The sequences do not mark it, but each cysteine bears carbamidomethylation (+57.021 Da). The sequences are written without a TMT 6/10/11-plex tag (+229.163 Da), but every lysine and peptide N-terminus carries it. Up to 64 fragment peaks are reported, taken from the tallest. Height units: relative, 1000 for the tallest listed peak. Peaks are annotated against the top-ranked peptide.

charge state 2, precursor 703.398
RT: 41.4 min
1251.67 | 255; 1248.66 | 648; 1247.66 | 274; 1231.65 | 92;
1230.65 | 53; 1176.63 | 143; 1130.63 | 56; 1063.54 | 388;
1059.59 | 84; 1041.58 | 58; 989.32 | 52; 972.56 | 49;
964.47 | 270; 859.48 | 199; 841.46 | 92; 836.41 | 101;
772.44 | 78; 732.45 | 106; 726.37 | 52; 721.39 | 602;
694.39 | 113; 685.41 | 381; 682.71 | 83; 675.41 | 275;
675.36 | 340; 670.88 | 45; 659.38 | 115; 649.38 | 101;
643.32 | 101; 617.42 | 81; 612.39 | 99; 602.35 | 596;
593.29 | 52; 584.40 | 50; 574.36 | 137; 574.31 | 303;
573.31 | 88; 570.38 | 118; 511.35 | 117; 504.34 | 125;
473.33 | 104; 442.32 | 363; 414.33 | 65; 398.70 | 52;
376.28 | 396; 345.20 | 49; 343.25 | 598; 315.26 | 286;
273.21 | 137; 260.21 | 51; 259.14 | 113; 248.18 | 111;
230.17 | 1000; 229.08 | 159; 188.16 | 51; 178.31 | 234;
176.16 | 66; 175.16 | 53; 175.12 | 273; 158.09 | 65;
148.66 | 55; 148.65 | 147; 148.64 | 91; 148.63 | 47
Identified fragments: 175.12 y1 +R, 721.39 y7, 836.41 y8 +D, 964.47 y9 +Q, 1063.54 y10 +V, 343.25 b1 +L, 442.32 b2 +V, 570.38 b3 +Q, 685.41 b4 +D, 772.44 b5 +S, 859.48 b6 +S, 972.56 b7 +L, 1059.59 b8 +S, 1130.63 b9 +A, 158.09 y1-NH3, 259.14 y2-NH3, 841.46 b6-H2O, 1041.58 b8-H2O, 315.26 a1, 414.33 a2, 694.39 prec-H2O^2+, 230.17 tag ion
Best hit: LVQDSSLSATR
Match confidence: near certain
Bonds covered: 10 of 10; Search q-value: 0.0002; Precursor neutral mass: 1404.781 Da; Order taken from the database: none

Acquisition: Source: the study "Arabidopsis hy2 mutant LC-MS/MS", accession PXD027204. Source species: Arabidopsis thaliana. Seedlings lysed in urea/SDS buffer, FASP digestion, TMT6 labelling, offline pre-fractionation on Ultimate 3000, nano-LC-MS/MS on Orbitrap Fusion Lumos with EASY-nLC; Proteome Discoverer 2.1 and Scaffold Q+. Recorded for this sample: strain: Col-4; material: seedlings; genotype: wild type; medium: half-strength Murashige and Skoog, 1% sucrose, agar; fraction: 5. Cleaved with trypsin. Instrument: Orbitrap Fusion Lumos; fragmentation: HCD.